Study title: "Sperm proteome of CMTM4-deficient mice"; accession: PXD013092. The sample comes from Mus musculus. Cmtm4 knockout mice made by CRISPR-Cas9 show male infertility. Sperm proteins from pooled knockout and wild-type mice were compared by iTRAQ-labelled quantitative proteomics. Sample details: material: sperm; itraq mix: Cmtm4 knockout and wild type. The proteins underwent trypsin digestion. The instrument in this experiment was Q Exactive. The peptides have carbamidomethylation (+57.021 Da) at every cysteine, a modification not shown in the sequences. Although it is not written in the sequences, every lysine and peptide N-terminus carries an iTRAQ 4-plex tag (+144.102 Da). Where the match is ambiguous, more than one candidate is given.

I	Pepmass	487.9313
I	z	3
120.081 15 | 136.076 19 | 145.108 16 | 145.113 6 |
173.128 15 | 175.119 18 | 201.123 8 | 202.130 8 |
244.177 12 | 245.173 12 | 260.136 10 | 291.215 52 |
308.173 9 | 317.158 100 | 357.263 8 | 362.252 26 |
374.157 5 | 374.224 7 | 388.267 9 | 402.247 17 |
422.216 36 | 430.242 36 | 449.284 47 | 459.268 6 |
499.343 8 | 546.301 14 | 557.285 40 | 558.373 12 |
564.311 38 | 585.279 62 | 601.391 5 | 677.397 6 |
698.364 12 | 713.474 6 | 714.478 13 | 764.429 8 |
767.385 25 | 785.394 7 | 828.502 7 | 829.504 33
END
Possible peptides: {"YNYLSLDSAK": "high, 99%"}
Calculated mass: 1460.7755 Da
Mass error: -2.3 ppm
Explained intensity: 55%
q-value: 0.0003
Source protein: Unconventional myosin-Ib (Myo1b, P46735)
Location: 232-241
Protein's organism: Mus musculus
Residues whose order the peaks leave open: none
Ions assigned:
* 585.28 = b3
* 291.22 = y1
* 449.28 = y3
* 557.29 = a3
* 564.31 = y4
* 422.22 = b2
* 362.25 = y2
* 767.39 = b5-H2O
* 136.08 = imm Y
* 145.11 = intact tag
* 173.13 = internal LS-CO
* 546.30 = y4-H2O
* 698.36 = b4
* 308.17 = b1
* 764.43 = y6
* 201.12 = internal LS
* 785.39 = b5
* 677.40 = y5